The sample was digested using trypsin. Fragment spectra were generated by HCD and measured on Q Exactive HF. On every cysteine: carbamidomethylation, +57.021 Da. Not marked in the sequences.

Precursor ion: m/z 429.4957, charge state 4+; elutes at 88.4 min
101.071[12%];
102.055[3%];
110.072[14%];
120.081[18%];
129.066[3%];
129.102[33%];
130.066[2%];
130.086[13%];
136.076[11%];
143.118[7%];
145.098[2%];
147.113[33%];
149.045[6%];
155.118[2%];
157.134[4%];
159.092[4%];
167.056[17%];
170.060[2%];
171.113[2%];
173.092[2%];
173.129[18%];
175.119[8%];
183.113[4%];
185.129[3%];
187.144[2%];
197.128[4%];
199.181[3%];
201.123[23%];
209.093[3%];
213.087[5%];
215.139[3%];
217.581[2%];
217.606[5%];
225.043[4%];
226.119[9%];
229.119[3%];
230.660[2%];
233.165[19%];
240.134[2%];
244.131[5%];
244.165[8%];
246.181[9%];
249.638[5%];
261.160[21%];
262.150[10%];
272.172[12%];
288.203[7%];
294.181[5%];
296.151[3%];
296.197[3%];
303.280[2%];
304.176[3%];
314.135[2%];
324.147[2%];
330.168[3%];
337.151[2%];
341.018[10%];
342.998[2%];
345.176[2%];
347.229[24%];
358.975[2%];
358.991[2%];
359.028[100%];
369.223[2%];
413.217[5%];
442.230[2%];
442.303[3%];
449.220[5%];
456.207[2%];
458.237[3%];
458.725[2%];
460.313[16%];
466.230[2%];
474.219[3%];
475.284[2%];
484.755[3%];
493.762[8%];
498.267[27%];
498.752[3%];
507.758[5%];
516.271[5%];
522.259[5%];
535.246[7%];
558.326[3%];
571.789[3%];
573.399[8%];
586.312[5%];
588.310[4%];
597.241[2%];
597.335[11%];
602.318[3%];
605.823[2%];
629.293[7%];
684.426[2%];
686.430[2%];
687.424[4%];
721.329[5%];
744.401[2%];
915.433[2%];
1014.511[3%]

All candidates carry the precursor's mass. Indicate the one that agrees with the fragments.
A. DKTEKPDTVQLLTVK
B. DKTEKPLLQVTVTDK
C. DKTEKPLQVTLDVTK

The answer is A.

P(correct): 0.99
Fragment annotation: 101.071 = imm(Q), 102.055 = imm(E), 129.102 = y1-18, 130.086 = y1-17, 147.113 = y1, 173.092 = b3^2, 226.119 = b2-18, 230.660 = y4^2, 244.131 = b2, 246.181 = y2, 314.135 = internal PDT, 345.176 = b3, 347.229 = y3, 442.230 = internal KPDT, 442.303 = y4-18, 449.220 = b8-18^2, 456.207 = b4-18, 460.313 = y4, 474.219 = b4, 498.752 = b9-18^2, 507.758 = b9^2, 571.789 = b10^2, 573.399 = y5, 602.318 = b5, 684.426 = y6-17, 1014.511 = b9